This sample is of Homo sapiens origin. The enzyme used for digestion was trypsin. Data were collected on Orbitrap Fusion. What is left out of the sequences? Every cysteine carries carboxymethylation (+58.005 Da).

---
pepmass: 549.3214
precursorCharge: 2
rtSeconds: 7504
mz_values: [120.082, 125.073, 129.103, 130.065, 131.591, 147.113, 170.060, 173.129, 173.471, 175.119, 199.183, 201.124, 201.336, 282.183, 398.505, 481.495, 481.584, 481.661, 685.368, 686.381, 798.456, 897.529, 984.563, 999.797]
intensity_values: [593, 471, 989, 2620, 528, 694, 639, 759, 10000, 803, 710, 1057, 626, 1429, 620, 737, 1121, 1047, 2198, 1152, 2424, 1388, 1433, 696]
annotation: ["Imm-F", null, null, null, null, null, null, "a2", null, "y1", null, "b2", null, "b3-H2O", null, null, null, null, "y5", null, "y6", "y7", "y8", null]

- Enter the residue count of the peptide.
  9 amino acid residues.

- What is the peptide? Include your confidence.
  * ISVLYSFLR, confident, 99%